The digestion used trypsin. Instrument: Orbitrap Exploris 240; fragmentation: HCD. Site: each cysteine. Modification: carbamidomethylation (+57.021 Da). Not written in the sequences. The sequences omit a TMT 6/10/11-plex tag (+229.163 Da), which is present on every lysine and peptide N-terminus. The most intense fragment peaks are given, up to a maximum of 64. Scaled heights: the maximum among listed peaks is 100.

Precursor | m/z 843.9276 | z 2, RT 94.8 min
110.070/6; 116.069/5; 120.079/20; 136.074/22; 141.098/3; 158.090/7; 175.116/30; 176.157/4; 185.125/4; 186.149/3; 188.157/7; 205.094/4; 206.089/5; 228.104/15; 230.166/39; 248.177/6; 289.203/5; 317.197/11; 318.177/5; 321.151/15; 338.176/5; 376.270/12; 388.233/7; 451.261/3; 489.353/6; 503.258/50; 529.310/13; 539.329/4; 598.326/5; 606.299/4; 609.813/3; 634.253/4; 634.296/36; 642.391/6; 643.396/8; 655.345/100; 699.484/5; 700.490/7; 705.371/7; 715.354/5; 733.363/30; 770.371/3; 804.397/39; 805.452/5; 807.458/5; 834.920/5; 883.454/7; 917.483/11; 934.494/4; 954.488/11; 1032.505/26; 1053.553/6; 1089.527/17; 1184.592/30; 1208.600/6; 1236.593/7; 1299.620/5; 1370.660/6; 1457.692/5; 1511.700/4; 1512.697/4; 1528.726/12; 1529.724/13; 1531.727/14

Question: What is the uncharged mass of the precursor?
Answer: Applying (m/z − 1.00728) × 2 yields 1685.841 Da.

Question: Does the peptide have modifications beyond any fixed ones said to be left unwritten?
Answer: No, nothing to report.

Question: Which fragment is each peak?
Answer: 175.12 (y1+ +R), 338.18 (y2+ +Y), 451.26 (y3+ +L), 598.33 (y4+ +F), 655.35 (y5+ +G), 770.37 (y6+ +D), 883.45 (y7+ +L), 954.49 (y8+ +A), 1053.55 (y9+ +V), 1184.59 (y10+ +M), 1299.62 (y11+ +D), 1370.66 (y12+ +A), 317.20 (b1+ +S), 388.23 (b2+ +A), 503.26 (b3+ +D), 634.30 (b4+ +M), 733.36 (b5+ +V), 804.40 (b6+ +A), 917.48 (b7+ +L), 1032.51 (b8+ +D), 1089.53 (b9+ +G), 1236.59 (b10+ +F), 158.09 (y1-NH3+), 321.15 (y2-NH3+), 715.35 (b5-H2O+), 289.20 (a1+), 606.30 (a4+), 705.37 (a5+), 1208.60 (a10+), 834.92 (precursor-H2O++), 185.13 (int(AL)), 205.09 (int(GF)), 318.18 (int(GFL)), 120.08 (immonium F), 136.07 (immonium Y), 230.17 (cleaved tag)

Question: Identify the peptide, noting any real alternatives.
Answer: SADMVALDGFLYR 0.99
Probably mixed in: AIDIYEQVGTSAM[Oxidation]DSPLLK [z=3] - 376.27 (y1+), 489.35 (y2+), 529.31 (b3+), 642.39 (b4+), 699.48 (y4+), 805.45 (b5+), 934.49 (b6+)